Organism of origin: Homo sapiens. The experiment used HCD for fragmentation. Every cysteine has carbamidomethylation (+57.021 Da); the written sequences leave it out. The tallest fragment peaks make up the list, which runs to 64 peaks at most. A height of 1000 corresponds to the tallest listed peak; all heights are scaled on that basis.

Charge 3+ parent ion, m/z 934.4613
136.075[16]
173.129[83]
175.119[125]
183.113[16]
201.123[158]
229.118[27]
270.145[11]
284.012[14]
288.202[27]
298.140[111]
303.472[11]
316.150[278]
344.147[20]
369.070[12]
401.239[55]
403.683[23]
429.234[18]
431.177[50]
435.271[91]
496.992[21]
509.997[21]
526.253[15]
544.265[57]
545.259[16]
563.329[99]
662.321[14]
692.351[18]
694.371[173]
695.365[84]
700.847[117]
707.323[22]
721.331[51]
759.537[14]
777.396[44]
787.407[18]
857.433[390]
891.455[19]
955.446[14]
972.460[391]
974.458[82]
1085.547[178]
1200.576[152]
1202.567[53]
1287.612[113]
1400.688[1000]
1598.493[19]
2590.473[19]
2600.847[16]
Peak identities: y1 = 175.119, y2 = 288.202, y3 = 435.271, y4 = 563.329, y5 = 694.371, y6 = 857.433, y7 = 972.460, y8 = 1085.547, y9 = 1200.576, y10 = 1287.612, y11 = 1400.688, y11++ = 700.847, b4-NH3 = 526.253, b11-H2O++ = 692.351, int(LS-CO) = 173.129, int(LS-H2O) = 183.113, int(LS) = 201.123, int(VE) = 229.118, int(LSD-H2O) = 298.140, int(LSD) = 316.150, int(DLD) = 344.147, int(LSDL) = 429.234, int(SDLD) = 431.177, imm. Y = 136.075
Best hit: (+43.01)-KEELEEMLVEKLSDLDYMQFIR
Confidence: very high
PTMs: carbamylation on the N-terminus
Precursor mass error: -1.5 ppm
From protein: Small ribosomal subunit protein uS9m (MRPS9, P82933)
Species: Homo sapiens